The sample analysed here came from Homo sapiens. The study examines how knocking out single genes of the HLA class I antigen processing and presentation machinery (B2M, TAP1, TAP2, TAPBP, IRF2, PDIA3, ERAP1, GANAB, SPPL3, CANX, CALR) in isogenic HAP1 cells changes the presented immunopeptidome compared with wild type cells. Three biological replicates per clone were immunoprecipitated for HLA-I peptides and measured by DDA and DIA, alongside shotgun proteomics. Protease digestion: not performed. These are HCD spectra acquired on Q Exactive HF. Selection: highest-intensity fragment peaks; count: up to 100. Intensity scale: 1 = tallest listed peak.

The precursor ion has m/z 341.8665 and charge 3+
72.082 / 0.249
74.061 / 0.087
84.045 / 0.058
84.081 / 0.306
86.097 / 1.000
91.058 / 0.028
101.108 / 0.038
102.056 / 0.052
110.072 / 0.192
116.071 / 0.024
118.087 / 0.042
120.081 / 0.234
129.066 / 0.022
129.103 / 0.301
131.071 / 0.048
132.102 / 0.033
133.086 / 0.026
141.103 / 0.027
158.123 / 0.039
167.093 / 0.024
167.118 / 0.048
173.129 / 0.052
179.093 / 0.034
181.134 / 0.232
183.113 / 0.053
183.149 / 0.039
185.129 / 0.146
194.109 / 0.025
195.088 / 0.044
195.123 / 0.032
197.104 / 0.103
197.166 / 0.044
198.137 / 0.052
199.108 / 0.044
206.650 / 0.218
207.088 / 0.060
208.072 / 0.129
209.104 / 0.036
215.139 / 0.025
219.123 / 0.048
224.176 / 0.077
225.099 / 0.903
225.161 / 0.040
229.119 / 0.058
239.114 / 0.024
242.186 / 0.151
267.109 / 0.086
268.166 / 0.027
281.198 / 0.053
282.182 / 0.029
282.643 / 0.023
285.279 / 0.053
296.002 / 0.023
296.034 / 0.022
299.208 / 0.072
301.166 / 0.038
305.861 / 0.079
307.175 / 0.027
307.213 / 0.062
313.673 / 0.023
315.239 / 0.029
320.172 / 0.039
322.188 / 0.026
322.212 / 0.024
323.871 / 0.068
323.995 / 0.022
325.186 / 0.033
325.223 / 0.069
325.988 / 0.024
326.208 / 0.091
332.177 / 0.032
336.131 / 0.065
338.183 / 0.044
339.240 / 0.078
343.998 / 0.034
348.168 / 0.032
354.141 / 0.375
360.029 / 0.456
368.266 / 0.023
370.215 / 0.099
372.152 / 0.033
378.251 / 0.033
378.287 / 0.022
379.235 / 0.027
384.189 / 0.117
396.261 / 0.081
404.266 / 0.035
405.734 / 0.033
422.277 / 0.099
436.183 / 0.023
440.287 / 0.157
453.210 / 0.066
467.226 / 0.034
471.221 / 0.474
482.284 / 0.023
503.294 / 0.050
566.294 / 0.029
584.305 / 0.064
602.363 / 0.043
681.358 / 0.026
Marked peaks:
* 72.082 = Imm-V
* 74.061 = Imm-T
* 84.045 = Imm-E-H2O
* 84.081 = Imm-K-NH3
* 86.097 = Imm-L/I
* 101.108 = a1
* 102.056 = Imm-E
* 110.072 = Imm-H
* 118.087 = y1
* 224.176 = b2-H2O
* 225.161 = b2-NH3
* 229.119 = y2-H2O
* 242.186 = b2
* 315.239 = a3
* 320.172 = internal LSH-H2O
* 325.223 = b3-H2O
* 326.208 = b3-NH3
* 332.177 = y6-H2O++
* 336.131 = internal SHE-H2O
* 338.183 = internal LSH
* 354.141 = internal SHE
* 384.189 = y3
* 422.277 = b4-H2O
* 440.287 = b4
* 453.210 = y4-H2O
* 467.226 = internal LSHE
* 471.221 = y4
* 566.294 = y5-H2O
* 584.305 = y5
* 681.358 = y6
Best candidate: KLTPLSHEV (confidence 99%)
Formula: C46H78N12O14 | Precursor mass error: +1.6 ppm | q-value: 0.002 | Neutral mass: 1022.578 Da